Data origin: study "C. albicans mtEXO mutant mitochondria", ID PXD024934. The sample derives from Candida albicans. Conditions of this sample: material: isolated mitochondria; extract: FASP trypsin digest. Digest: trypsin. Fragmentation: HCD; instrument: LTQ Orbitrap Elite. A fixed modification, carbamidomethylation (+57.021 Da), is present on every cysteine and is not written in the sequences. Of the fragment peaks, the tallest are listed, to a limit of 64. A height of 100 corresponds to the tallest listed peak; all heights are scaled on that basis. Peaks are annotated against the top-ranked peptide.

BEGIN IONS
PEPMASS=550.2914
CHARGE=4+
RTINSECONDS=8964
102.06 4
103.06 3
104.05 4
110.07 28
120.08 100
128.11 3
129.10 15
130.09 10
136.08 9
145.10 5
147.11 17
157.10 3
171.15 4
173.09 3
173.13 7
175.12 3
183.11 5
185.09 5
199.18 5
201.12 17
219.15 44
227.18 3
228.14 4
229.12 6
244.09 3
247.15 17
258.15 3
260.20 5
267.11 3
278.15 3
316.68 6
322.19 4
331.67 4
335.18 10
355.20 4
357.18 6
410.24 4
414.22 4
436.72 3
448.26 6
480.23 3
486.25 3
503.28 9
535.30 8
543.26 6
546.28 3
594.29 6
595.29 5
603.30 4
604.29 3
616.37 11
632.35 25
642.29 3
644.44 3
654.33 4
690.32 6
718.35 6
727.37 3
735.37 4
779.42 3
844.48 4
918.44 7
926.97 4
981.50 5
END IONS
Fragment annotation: 120.08 = F immonium; 219.15 = a2; 110.07 = H immonium; 632.35 = b6; 247.15 = b2; 147.11 = y1; 201.12 = internal-VT; 129.10 = y1-H2O; 130.09 = y1-NH3; 335.18 = y3; 535.30 = y5; 918.44 = y17-NH3++; 173.13 = internal-VT-CO; 718.35 = b13-H2O++; 594.29 = b11-H2O++; 316.68 = y6++; 448.26 = y4; 981.50 = b9; 145.10 = internal-TA-CO; 183.11 = internal-VT-H2O; 185.09 = internal-PS; 355.20 = internal-PSLG; 603.30 = b11++; 104.05 = M immonium; 926.97 = y17++; 278.15 = y2; 173.09 = internal-TA; 157.10 = internal-PS-CO; 258.15 = internal-SLG; 727.37 = b13++
Hits:
1. FVVTANDVIHSFTIPSLGMK plus a sodium ion in place of a proton (+21.982 Da), site not determined, 90%
Protein's organism: Candida albicans